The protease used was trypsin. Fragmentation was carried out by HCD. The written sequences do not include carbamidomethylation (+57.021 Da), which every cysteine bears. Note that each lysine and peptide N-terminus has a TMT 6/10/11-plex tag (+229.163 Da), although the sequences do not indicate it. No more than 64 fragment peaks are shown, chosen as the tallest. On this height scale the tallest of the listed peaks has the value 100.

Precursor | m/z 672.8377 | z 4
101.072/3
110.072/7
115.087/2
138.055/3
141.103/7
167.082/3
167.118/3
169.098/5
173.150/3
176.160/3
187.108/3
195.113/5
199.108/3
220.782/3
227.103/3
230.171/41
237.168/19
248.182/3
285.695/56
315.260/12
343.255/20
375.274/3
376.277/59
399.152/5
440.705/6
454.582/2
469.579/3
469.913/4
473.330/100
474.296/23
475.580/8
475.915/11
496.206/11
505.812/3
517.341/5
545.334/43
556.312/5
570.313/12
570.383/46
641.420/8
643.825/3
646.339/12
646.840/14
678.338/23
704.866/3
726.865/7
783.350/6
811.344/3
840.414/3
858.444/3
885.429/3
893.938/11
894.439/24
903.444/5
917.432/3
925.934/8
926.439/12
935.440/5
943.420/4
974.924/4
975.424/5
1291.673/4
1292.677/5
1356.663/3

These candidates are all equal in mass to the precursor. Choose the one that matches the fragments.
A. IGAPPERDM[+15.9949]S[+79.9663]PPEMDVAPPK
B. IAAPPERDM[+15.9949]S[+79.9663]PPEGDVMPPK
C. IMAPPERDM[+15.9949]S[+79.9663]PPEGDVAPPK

Answer: C
Compare the matched b and y ions: 8 for A, 6 for B and 12 for C.

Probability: 0.99
Marked peaks: 376.277 [y(1)+]; 473.330 [y(2)+]; 237.168 [y(2)++]; 570.383 [y(3)+]; 285.695 [y(3)++]; 641.420 [y(4)+]; 343.255 [b(1)+]; 474.296 [b(2)+]; 545.334 [b(3)+]; 570.313 [b(8)++]; 643.825 [b(9)++]; 974.924 [b(15)++]; 678.338 [b(10)-H3PO4++]; 726.865 [b(11)-H3PO4++]; 925.934 [b(15)-H3PO4++]; 315.260 [a(1)+]; 517.341 [a(3)+]; 141.103 [internal-AP-CO]; 167.118 [internal-PP-CO]; 169.098 [internal-AP]; 195.113 [internal-PP]; 199.108 [internal-PE-CO]; 227.103 [internal-PE]; 399.152 [internal-PEGD]; 496.206 [internal-PPEGD]; 230.171 [tag ion]; 926.439 [b(15)-H3PO4++ isotope]; 975.424 [b(15)++ isotope]